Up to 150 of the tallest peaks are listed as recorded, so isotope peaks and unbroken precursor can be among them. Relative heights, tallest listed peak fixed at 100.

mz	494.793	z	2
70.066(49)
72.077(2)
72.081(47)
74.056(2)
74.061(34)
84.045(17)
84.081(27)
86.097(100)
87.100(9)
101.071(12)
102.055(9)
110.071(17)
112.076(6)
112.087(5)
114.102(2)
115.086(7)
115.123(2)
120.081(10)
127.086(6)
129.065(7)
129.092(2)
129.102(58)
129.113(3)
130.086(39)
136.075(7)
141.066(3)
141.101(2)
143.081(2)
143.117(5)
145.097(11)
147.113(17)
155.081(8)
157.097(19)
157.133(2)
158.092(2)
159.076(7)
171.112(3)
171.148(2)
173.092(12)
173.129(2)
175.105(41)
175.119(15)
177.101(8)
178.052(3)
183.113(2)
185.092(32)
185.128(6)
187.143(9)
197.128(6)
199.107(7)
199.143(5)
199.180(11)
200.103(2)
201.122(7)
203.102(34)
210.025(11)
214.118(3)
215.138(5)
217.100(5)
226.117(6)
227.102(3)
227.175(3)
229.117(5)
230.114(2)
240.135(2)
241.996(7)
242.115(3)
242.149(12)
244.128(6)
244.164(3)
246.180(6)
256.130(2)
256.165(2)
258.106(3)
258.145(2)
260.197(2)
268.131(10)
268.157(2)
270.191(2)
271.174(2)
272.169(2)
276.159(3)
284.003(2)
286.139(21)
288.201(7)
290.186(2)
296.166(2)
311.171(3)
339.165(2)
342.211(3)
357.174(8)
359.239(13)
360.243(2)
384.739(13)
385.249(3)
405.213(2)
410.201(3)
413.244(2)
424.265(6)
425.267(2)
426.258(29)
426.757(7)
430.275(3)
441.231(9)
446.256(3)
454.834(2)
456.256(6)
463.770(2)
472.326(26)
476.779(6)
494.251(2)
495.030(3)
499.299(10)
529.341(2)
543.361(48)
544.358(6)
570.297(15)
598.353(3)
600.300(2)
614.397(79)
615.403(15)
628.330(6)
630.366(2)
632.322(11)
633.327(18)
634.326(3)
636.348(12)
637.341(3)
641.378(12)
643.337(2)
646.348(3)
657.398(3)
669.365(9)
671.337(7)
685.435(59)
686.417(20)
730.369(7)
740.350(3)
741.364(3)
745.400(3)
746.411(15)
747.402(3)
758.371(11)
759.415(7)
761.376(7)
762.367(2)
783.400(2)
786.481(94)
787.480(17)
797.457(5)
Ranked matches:
1. TTTAAALALR 99%
Share of listed intensity explained: 47%; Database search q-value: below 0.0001; Precursor neutral mass: 987.571 Da
Peak annotations:
86.10,immonium L/I
786.48,y8
614.40,y6
685.44,y7
543.36,y5
175.11,a2
203.10,b2
74.06,a1
185.09,b2-H2O
472.33,y4
286.14,b3-H2O
787.48,y8 isotope
615.40,y6 isotope
175.12,y1
359.24,y3
384.74,y8-H2O++
173.09,int TA
145.10,int TA-CO
87.10,immonium L/I isotope
357.17,b4-H2O
155.08,int TA-H2O
288.20,y2
115.09,int AA-CO
226.12,int TAA-H2O
244.13,int TAA
185.13,int AL
112.09,immonium R-NH3
129.11,immonium R
214.12,int AAA
276.16,a3
342.21,y3-NH3
271.17,y2-NH3
157.13,int AL-CO
158.09,y1-NH3
270.19,y2-H2O
143.08,int AA
360.24,y3 isotope
256.17,int AAL
Looks chimeric with: RALDNVKPTIEVK, 3+, precursor 494.96. Ions: y1 147.11, y2 246.18, b4 456.26, b5 570.30, b6 669.37, b7 797.46

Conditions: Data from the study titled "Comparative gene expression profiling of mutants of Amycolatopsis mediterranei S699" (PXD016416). Derived from Amycolatopsis mediterranei S699. Recorded for this sample: material: cells. The peptides come from proteins digested with trypsin. Instrument = Q Exactive.